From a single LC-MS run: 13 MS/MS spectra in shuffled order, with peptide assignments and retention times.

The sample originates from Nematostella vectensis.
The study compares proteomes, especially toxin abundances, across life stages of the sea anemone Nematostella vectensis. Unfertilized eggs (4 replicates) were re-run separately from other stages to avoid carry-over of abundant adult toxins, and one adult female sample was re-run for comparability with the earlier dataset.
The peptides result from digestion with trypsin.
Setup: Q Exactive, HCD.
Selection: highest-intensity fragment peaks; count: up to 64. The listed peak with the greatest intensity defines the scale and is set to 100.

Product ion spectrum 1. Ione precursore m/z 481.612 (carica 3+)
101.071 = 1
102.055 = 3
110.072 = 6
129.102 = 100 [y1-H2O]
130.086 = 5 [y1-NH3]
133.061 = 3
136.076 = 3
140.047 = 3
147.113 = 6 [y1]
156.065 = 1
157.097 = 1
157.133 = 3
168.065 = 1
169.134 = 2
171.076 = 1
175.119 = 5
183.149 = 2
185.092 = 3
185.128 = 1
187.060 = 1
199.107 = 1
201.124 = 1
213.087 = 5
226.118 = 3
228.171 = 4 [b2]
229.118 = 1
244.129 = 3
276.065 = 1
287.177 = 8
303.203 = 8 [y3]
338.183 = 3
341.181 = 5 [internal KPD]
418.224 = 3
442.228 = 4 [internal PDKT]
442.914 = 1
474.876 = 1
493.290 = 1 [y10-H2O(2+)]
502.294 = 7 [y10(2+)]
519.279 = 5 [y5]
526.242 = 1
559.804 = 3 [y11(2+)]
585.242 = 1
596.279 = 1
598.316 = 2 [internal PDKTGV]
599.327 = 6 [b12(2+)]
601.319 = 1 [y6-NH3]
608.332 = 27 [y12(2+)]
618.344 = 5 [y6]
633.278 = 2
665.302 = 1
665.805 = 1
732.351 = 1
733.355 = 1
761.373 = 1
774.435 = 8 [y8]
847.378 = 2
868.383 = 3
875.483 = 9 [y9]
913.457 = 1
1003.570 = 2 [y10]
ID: VKPDKTGVVTDGVK [99%]
Retention time: 46.4 min

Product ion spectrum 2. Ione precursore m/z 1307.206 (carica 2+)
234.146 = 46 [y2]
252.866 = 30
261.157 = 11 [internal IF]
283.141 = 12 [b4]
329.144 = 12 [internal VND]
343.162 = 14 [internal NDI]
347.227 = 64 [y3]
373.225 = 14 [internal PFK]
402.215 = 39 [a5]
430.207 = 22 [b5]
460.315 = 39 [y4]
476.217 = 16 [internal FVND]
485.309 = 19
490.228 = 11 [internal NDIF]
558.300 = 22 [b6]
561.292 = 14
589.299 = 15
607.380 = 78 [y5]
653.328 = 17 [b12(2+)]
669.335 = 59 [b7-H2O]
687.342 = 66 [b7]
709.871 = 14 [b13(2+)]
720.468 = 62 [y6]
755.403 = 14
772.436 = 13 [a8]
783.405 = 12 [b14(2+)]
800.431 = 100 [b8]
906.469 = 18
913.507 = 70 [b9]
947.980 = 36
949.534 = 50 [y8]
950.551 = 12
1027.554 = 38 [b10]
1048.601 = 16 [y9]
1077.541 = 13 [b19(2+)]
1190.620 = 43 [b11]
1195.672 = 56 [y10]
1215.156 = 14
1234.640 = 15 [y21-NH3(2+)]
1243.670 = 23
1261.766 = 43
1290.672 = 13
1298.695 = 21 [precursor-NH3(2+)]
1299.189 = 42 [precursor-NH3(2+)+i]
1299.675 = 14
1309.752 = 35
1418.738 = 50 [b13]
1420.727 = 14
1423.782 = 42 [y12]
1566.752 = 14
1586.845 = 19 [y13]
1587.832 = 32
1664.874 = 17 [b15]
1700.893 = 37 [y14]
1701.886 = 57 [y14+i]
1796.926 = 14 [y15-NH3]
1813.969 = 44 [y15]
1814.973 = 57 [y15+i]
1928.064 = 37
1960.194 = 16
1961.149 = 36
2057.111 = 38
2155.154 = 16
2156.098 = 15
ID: AGGPFKEILNYDIFVNDIFLLSK [99%]
Retention time: 154.0 min

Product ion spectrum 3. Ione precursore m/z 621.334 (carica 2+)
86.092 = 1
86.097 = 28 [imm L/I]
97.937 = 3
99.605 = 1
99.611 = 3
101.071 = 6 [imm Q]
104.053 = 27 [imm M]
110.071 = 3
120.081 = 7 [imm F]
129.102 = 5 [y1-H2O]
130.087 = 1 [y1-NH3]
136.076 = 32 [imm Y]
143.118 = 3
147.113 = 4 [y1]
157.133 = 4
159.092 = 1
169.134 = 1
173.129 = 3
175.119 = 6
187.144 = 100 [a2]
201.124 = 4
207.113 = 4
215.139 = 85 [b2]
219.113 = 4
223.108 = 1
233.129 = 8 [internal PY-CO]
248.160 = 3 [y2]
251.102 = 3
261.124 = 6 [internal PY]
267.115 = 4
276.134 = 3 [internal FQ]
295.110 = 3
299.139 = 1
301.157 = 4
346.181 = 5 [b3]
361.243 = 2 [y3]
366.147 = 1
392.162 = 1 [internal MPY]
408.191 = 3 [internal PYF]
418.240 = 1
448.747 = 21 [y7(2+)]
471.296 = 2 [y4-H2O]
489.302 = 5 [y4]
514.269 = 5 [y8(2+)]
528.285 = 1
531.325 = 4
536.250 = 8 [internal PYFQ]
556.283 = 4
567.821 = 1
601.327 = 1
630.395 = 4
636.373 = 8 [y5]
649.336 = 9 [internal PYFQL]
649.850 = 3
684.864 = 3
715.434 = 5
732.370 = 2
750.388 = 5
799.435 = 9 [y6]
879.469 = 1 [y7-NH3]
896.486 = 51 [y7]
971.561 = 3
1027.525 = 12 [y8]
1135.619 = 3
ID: TLMPYFQLTK [99%]
Another precursor seems to contribute: LSYMAYYNNLVLKDR [z=3] - y1 175.12, b2 201.12, y3 418.24, y4 531.33, y5 630.40, y8 971.56
Retention time: 101.4 min

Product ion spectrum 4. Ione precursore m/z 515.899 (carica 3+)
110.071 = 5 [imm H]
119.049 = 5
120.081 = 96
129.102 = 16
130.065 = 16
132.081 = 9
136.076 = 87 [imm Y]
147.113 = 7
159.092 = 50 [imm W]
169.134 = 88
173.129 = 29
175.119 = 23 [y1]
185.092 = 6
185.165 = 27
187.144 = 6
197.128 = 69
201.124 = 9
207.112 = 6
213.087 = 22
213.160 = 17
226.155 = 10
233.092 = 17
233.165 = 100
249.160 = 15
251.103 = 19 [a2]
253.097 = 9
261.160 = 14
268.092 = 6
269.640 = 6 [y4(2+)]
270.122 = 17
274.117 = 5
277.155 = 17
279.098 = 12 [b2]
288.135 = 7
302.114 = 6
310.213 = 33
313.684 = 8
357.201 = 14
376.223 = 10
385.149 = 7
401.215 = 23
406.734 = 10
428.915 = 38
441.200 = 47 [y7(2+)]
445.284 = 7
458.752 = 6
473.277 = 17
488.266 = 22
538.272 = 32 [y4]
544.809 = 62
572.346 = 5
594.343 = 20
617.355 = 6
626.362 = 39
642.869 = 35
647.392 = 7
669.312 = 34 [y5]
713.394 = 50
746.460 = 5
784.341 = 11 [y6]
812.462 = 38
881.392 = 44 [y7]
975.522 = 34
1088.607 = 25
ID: YDWTVPDMPHER [98%]
Retention time: 82.7 min

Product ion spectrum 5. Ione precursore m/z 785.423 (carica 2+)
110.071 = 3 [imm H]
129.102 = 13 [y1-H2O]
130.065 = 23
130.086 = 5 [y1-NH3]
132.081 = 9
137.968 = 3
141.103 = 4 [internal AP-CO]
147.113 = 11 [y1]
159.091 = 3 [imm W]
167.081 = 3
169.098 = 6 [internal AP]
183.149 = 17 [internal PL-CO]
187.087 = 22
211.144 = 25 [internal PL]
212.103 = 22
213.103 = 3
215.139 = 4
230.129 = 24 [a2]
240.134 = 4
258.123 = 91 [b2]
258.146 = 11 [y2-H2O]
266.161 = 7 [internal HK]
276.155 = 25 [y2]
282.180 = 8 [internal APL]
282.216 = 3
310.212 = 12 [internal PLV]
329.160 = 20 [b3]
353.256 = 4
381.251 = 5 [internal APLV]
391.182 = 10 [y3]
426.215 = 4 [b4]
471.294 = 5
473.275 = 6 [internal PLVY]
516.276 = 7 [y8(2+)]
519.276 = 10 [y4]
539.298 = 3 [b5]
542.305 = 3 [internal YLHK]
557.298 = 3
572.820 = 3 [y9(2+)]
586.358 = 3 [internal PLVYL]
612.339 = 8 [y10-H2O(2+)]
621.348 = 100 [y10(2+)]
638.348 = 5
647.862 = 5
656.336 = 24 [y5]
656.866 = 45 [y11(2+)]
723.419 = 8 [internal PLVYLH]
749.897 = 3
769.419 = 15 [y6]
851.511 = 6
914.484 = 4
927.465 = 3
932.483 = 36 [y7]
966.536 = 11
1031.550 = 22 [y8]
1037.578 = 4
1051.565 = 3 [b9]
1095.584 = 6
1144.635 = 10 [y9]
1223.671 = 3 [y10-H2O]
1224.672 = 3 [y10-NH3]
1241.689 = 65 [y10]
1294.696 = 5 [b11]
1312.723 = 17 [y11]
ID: AWAPLVYLHKDEK [99%]
Retention time: 73.2 min

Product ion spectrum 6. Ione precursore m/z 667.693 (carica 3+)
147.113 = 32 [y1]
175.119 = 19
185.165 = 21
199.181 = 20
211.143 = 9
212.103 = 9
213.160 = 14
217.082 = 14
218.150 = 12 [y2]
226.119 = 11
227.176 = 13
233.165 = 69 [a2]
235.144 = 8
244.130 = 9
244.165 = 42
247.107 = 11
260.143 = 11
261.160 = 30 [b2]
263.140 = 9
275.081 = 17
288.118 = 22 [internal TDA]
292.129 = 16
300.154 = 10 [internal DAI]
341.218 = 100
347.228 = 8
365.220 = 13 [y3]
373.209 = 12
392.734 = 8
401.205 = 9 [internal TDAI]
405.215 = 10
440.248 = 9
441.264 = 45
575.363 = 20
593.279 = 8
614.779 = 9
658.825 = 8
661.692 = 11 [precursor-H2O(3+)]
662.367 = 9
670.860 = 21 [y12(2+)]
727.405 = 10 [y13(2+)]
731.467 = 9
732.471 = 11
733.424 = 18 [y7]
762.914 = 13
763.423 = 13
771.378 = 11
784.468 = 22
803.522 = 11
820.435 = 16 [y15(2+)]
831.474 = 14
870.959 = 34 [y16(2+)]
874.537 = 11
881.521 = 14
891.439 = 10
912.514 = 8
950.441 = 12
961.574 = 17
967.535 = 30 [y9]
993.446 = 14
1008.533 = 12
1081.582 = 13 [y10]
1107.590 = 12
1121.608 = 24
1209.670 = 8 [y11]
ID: LFTDAIMKNPHSAPLFAK [99%]
Retention time: 88.4 min

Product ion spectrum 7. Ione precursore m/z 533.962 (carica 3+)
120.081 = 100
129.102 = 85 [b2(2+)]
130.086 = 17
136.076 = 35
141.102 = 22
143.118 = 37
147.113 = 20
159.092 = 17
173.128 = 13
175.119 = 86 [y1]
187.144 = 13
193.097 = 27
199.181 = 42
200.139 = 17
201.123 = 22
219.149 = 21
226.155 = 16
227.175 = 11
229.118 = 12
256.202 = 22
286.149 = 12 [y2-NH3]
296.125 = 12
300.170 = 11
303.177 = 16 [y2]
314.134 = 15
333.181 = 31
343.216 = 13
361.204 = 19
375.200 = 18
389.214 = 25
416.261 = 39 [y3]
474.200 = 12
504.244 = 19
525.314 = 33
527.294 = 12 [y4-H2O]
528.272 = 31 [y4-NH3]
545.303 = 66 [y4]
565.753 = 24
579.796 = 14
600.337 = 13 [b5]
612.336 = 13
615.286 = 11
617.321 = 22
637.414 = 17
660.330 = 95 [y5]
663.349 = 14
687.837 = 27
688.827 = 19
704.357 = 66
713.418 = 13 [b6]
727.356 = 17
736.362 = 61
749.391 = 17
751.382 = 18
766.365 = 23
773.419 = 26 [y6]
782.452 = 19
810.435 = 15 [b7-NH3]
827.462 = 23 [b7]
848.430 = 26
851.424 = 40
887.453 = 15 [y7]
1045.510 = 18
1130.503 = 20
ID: KKLDDLNLDEIQR [99%]
Retention time: 64.3 min

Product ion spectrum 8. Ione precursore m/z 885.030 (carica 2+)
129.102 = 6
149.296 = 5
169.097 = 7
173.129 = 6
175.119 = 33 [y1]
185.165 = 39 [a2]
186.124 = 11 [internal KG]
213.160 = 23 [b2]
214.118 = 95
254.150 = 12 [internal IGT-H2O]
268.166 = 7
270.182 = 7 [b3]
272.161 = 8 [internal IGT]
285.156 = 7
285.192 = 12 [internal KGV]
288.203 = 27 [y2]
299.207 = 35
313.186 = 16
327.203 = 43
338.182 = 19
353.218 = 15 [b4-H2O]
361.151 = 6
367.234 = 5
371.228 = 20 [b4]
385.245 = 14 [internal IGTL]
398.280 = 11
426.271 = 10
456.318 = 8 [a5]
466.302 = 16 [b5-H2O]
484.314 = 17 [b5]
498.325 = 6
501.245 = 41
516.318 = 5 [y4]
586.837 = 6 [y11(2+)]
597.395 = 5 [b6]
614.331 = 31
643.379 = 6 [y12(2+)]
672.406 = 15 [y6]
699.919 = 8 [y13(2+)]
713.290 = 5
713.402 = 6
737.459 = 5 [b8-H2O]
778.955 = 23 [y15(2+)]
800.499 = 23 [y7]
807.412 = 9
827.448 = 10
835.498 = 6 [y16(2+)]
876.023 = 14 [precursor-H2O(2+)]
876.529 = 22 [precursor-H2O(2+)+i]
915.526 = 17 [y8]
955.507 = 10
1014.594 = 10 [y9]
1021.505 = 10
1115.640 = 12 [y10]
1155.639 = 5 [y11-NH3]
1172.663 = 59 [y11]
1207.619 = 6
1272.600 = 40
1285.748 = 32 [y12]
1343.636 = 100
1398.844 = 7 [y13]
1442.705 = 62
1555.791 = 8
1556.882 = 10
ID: VIGTLLGTVDKGVVEIR [99%]
Retention time: 97.9 min

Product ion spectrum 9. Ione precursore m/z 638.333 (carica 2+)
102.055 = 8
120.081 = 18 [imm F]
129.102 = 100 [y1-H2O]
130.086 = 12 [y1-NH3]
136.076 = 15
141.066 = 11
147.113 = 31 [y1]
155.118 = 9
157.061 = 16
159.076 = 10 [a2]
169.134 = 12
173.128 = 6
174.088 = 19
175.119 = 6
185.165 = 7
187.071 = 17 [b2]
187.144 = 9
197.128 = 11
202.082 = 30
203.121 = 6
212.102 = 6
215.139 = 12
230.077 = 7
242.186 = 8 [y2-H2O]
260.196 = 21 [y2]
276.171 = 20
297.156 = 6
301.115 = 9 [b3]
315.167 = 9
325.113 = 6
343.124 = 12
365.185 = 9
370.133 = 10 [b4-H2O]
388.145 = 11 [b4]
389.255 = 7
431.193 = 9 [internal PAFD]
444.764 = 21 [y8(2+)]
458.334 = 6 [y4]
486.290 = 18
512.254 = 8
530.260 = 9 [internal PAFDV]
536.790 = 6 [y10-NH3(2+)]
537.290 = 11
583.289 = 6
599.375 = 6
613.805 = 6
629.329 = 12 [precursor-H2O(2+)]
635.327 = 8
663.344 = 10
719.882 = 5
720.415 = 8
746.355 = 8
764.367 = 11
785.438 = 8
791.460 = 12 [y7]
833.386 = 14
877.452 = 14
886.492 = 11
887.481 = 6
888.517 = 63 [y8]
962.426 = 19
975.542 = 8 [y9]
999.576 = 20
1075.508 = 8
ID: ADNSPAFDVVLK [99%]
Retention time: 87.2 min

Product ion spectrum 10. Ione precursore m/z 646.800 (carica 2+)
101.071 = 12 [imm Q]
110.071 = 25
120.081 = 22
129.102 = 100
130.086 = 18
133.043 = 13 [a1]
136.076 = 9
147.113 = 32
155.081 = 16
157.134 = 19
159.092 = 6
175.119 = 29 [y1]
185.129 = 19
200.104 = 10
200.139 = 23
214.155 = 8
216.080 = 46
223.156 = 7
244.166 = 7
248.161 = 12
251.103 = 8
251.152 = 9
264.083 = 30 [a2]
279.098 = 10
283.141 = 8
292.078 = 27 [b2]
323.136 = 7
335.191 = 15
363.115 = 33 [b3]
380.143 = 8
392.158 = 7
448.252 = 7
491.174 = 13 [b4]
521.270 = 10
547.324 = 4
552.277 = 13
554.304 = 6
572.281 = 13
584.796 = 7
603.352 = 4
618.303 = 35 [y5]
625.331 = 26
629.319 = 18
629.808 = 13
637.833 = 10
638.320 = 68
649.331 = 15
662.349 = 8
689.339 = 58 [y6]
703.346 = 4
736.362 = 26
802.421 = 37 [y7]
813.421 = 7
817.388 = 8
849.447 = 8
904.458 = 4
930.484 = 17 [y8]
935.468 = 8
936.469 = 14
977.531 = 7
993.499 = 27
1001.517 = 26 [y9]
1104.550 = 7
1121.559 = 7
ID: C[Carbamidomethyl]MAQIAPSC[Carbamidomethyl]VR [99%]
Retention time: 57.2 min

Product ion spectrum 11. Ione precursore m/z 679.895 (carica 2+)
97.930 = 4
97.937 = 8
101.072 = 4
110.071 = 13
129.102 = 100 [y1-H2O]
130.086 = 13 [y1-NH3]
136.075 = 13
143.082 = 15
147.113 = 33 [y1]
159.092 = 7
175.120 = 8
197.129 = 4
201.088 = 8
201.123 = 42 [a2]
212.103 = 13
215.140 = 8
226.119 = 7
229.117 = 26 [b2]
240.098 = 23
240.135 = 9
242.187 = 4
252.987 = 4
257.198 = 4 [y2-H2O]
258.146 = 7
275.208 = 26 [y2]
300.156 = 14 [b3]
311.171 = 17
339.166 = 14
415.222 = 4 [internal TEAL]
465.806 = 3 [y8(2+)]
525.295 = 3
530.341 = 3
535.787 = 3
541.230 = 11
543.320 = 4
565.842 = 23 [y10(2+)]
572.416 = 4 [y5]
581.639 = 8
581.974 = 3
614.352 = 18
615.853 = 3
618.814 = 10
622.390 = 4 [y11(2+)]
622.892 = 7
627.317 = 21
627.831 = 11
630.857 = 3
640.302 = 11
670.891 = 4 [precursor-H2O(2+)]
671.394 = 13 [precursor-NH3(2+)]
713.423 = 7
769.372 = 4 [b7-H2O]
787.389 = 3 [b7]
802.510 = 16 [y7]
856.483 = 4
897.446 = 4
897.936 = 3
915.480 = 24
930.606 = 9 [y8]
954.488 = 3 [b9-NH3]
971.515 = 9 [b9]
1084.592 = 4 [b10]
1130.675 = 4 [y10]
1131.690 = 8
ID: DIAEKTEALIKK [99%]
Retention time: 58.8 min

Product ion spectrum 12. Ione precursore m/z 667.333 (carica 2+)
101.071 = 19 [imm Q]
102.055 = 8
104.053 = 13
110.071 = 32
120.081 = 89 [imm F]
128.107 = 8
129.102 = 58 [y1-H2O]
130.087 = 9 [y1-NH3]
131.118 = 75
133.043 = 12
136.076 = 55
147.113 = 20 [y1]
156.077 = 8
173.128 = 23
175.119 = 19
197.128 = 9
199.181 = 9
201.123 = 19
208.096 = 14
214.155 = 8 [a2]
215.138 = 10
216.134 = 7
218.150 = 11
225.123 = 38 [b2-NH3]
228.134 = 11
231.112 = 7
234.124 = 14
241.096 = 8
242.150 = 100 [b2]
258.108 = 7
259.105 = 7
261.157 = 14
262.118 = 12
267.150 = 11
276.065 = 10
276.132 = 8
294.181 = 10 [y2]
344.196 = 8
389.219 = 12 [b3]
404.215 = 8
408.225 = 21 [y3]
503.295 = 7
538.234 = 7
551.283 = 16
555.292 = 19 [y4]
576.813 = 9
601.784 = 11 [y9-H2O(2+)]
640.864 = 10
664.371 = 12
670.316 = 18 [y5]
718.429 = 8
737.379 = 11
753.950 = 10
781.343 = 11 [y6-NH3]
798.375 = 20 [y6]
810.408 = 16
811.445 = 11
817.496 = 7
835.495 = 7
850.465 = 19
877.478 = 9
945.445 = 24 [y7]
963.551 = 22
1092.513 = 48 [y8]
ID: LQFFQDFNFK [99%]
Retention time: 116.3 min

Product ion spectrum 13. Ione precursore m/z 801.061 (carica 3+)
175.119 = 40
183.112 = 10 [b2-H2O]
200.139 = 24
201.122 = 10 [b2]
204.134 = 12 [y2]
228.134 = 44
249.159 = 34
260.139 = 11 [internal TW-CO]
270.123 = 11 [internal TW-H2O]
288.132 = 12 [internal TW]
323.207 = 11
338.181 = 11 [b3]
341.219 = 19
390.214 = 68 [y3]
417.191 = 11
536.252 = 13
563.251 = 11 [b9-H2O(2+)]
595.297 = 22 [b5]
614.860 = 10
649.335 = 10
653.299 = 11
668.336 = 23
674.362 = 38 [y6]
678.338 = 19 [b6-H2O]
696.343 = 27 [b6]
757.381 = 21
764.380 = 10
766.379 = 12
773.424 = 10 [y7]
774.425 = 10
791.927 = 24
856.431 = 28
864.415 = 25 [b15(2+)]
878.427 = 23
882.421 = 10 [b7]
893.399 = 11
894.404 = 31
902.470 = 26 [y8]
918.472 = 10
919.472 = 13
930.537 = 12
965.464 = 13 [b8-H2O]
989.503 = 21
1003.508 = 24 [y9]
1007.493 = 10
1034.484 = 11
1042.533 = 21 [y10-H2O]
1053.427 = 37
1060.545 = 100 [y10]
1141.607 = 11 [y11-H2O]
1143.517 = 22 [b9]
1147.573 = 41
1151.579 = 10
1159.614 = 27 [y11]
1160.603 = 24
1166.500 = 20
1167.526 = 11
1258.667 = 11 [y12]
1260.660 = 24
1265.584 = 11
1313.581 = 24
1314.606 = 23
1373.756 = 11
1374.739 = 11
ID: SIHWATWTC[Carbamidomethyl]VVGTEVNGIWGK [99%]
Retention time: 124.3 min